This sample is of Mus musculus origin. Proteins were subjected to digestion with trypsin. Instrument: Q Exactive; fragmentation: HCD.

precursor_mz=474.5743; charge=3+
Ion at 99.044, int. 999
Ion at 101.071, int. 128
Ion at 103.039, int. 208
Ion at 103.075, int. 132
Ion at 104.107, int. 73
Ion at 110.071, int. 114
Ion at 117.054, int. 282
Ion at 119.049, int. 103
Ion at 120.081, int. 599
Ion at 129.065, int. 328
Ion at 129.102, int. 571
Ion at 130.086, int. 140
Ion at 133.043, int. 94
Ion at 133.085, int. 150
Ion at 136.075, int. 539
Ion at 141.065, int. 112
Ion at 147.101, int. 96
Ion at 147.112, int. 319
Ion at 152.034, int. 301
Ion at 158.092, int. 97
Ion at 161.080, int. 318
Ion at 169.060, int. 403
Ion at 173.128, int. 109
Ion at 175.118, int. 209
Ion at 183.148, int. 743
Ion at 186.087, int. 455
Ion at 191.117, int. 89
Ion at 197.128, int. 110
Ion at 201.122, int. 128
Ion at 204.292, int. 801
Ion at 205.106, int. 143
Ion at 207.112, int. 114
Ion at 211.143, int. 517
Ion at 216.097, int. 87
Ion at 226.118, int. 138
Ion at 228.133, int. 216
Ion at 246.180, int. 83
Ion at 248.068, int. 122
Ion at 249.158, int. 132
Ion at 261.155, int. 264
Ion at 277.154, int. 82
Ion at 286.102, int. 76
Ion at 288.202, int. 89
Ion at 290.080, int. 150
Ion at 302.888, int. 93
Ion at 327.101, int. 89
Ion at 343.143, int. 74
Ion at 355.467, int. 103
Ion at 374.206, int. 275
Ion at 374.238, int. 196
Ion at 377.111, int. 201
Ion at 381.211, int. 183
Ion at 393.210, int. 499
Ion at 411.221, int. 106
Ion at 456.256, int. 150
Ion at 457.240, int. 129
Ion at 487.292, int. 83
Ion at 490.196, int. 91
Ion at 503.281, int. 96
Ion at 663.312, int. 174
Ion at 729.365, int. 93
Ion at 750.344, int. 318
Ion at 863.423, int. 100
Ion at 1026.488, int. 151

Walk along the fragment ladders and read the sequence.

The 3+ precursor at m/z 474.5743 corresponds to a neutral mass of 1420.701 Da.

y-ion ladder, read starting at the C-terminus, from H2O plus a proton (19.018):
y1 147.112: +128.094 = K
y2 261.155: +114.043 = N
y3 374.238: +113.083 = L/I
y4 503.281: +129.043 = E
y5 663.312: +160.031 = C(+57.02)
y6 750.344: +87.032 = S
y7 863.423: +113.079 = L/I
y8 1026.488: +163.065 = Y
Whole peptide (MH+) minus the last y ion: 395.22 = an open gap

Reading, N- to C-terminus: [395.22 Da]YLSC(+57.02)ELNK (unresolved stretches are given as masses). Each L may be isoleucine.

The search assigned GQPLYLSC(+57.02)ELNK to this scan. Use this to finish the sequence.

395.22 Da is GQPL, whose residues add up to 395.217.
Calculated mass 1420.702 Da; observed 1420.701 Da.

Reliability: firm, 99%
Peak labels: 101.071 [imm. Q] | 129.102 [y1-H2O+] | 130.086 [y1-NH3+] | 133.043 [imm. C(cam)] | 136.075 [imm. Y] | 147.112 [y1+] | 158.092 [a2+] | 169.060 [b2-NH3+] | 186.087 [b2+] | 261.155 [y2+] | 374.206 [internal PLY] | 374.238 [y3+] | 377.111 [internal SC(+57.02)E] | 487.292 [internal PLYL] | 490.196 [internal LSC(+57.02)E] | 503.281 [y4+] | 663.312 [y5+] | 750.344 [y6+] | 863.423 [y7+] | 1026.488 [y8+]